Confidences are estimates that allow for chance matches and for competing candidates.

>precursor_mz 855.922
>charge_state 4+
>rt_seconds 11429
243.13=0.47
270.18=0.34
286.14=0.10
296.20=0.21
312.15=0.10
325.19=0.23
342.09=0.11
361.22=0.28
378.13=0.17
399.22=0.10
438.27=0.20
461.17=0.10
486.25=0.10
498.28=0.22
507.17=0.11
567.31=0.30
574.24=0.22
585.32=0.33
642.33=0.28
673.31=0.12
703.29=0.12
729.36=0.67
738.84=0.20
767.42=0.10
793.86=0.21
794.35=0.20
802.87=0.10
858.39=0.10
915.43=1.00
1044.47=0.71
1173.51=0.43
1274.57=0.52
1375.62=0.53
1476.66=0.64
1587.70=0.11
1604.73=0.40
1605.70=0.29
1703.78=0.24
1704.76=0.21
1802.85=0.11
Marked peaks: 243.13 is internal-IE, 270.18 is b3, 361.22 is y3, 399.22 is b4, 486.25 is b5, 498.28 is y4, 507.17 is internal-EDDF, 567.31 is b6-H2O, 585.32 is b6, 642.33 is y6, 729.36 is y7, 738.84 is y14 2+, 767.42 is b8-H2O, 793.86 is y15-H2O 2+, 794.35 is y15-NH3 2+, 802.87 is y15 2+, 915.43 is y9, 1044.47 is y10, 1173.51 is y11, 1274.57 is y12, 1375.62 is y13, 1476.66 is y14, 1587.70 is y15-NH3, 1604.73 is y15, 1703.78 is y16, 1802.85 is y17
Candidates, best first:
* GVIESVVTIEDDFITVVQTTTEEGESGSHSVR, 99%
Modifications: none
Elemental formula: C145H234N38O57
Calculated monoisotopic mass: 3419.6580 Da
Protein match: Microtubule-associated protein (MAP2, A0ABI7YUH5)
Protein's organism: Felis catus

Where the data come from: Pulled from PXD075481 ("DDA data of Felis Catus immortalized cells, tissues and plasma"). The sample was prepared from Felis catus. Sample conditions: material: brain tissue; health: healthy. Proteolysis was carried out with trypsin. Acquisition details: instrument Q Exactive HF, fragmentation HCD.